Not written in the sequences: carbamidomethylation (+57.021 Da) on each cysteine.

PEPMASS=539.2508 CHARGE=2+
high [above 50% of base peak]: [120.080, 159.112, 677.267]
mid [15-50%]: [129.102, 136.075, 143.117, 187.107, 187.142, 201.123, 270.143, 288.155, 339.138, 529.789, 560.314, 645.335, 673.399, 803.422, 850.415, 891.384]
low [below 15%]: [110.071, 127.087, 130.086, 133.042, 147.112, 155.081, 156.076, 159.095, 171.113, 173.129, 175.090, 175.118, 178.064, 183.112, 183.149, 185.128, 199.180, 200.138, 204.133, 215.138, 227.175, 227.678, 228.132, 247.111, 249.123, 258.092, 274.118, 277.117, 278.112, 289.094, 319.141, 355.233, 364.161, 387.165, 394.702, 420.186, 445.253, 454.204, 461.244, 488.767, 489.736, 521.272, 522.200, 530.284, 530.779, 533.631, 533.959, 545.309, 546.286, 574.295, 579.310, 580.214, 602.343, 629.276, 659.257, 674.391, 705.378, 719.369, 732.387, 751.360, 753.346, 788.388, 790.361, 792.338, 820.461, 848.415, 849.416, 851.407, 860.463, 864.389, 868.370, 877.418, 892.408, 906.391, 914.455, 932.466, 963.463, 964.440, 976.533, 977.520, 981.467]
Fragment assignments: 156.076 is y(1) +H; 319.141 is y(2) +Y; 420.186 is y(3) +T; 580.214 is y(4) +C; 677.267 is y(5) +P; 339.138 is y(5) 2+; 790.361 is y(6) +L; 187.107 is b(2) +SV; 288.155 is b(3) +T; 659.257 is y(5)-H2O; 270.143 is b(3)-H2O; 159.112 is a(2); 522.200 is int PCTY; 110.071 is Imm-H; 133.042 is Imm-C(cam); 136.075 is Imm-Y
Top candidate: SVTLPCTYH [very high]
Mods: only the fixed ones | Calculated monoisotopic mass: 1076.4961 Da | Precursor error: -8.4 ppm | Share of listed intensity explained: 29% | Backbone bonds with an ion: 7 of 8 | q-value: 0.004 | Protein match: Cell surface A33 antigen (GPA33, Q99795) | Position in protein: 38-46 | Termini: one end was not made by the enzyme | Residues whose order the peaks leave open: S1-V2

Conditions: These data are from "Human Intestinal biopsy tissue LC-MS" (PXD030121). Organism of origin: Homo sapiens. The protein sample was treated with trypsin for digestion. Spectra were recorded on Orbitrap Exploris 480 using HCD fragmentation.